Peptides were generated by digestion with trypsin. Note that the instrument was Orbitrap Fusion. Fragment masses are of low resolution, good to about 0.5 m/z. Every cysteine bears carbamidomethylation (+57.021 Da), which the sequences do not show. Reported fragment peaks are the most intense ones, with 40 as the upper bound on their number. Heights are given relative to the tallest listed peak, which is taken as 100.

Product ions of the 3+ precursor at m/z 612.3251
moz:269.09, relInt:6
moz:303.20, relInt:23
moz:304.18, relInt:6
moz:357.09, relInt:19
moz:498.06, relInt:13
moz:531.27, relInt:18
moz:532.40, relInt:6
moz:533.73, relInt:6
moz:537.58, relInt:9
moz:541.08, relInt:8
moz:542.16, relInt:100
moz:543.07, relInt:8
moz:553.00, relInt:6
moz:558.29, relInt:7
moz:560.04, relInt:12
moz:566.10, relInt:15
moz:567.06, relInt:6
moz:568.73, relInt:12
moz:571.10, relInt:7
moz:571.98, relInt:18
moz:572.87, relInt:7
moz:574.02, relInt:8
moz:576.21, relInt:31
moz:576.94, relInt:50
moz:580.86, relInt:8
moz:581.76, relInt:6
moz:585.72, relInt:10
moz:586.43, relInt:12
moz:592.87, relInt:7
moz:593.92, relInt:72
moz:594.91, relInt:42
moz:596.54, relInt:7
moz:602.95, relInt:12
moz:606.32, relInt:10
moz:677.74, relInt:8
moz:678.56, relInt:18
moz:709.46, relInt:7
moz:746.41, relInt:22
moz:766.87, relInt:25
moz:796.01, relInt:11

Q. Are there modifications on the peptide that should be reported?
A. No reportable modification.

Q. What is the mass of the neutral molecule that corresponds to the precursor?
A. 1833.953 Da. Working: subtract the proton mass 1.00728 from the m/z, then multiply by 3.

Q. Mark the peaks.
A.
ion	m/z
y2+ +KR	303.20
y5+ +GTD	576.21
y11++	574.02
y13++ +HA	677.74
y14++ +H	746.41
y14+++	498.06
y15++ +V	796.01
y15+++	531.27
y16+++ +L	568.73
b10++	537.58
b11++ +S	580.86
b14++ +VGT	709.46
b15++ +D	766.87
y5-H2O+	558.29
b11-H2O++	571.98
prec-H2O+++	606.32

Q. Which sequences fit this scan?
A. MLVHHAALAESVGTDKR
ID confidence: very high, 99%

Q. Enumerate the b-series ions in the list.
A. b10, b11, b14 and b15.

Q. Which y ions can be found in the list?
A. y2, y5, y11, y13, y14, y15 and y16.